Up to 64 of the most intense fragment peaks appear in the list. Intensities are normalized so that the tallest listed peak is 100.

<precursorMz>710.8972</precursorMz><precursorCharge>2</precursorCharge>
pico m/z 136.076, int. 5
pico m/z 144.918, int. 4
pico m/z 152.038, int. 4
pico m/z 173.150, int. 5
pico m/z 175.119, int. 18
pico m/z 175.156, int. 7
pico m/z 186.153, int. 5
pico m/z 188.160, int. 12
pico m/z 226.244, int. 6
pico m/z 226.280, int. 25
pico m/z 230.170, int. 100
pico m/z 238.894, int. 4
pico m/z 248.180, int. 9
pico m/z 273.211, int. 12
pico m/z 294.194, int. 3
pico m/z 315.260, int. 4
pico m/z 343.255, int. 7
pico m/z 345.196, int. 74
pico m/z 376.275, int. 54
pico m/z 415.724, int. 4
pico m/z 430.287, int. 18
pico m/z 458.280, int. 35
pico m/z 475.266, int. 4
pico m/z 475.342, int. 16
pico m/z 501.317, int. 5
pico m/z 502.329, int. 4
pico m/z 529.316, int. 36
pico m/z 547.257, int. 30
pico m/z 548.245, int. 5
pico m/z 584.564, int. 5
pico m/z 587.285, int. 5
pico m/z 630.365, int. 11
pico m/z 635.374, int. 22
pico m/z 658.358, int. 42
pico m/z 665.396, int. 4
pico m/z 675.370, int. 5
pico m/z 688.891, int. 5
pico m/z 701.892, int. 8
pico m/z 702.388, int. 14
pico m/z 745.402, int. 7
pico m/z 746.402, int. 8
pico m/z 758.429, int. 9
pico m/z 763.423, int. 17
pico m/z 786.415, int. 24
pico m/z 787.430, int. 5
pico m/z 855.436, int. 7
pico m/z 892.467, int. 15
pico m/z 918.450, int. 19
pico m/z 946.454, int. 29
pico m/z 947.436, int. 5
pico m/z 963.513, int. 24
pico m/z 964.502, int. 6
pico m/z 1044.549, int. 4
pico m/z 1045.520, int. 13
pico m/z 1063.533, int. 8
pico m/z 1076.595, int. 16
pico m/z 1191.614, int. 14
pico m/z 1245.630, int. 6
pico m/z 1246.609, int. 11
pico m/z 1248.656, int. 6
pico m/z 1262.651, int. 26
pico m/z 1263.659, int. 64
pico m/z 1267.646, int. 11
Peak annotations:
y1: 376.275
y2: 475.342
y3: 635.374
y4: 763.423
y5: 892.467
y6: 963.513
y7: 1076.595
b1: 345.196
b2: 458.280
b3: 529.316
b4: 658.358
b5: 786.415
b6: 946.454
b7: 1045.520
y4-17: 746.402
a2: 430.287
a3: 501.317
a4: 630.365
a6: 918.450
prec-18^2: 701.892
prec-17^2: 702.388
intact tag: 230.170
Rank 1: (tmt)-DLAEQC(cam)VK(tmt) (confident)
Elemental formula: C55[13C]8H107N13[15N]2O19S | Cleavages seen: 7 of 7 | Observed mass: 1419.780 Da

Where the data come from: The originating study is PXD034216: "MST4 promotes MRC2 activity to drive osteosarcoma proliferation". Species sampled: Homo sapiens. Conditions of this sample: strain: SaOS-2; material: osteosarcoma cells; tmt mix: MST4 overexpression and empty vector control, three replicates each. Protease used: trypsin. The mass spectrometer used was Orbitrap Fusion, with HCD as the fragmentation method.